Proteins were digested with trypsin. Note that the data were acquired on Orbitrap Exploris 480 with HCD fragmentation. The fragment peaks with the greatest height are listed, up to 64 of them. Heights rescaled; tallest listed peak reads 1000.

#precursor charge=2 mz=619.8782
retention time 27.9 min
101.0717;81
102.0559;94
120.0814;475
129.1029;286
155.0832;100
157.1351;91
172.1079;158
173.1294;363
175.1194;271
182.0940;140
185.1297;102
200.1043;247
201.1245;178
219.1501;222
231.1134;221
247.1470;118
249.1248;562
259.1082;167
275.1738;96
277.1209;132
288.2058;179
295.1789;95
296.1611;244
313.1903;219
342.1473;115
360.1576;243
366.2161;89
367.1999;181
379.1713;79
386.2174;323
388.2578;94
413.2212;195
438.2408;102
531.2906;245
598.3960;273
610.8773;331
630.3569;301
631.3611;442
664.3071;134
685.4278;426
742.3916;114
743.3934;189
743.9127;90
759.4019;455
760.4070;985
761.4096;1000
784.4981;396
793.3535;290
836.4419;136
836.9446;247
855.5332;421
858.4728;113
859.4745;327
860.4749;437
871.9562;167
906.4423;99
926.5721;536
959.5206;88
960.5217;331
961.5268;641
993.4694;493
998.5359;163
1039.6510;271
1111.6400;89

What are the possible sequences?
QALAAVSPILGAK
Assignment confidence: 99%

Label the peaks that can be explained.
- 275.1738: y3+
- 388.2578: y4+
- 598.3960: y6+
- 685.4278: y7+
- 784.4981: y8+
- 855.5332: y9+
- 926.5721: y10+
- 1039.6510: y11+
- 200.1043: b2+
- 313.1903: b3+
- 129.1029: y1-H2O+
- 201.1245: y2-NH3+
- 182.0940: b2-H2O+
- 295.1789: b3-H2O+
- 296.1611: b3-NH3+
- 366.2161: b4-H2O+
- 367.1999: b4-NH3+
- 438.2408: b5-NH3+
- 101.0717: a1+
- 172.1079: a2+
- 610.8773: parent-H2O++
Probably mixed in: EFTVEVNEIR/2 at m/z 618.32, with y1+ 175.1194, b2+ 277.1209, y2+ 288.2058, y4+ 531.2906, y5+ 630.3569, y6+ 759.4019, y7+ 858.4728, y8+ 959.5206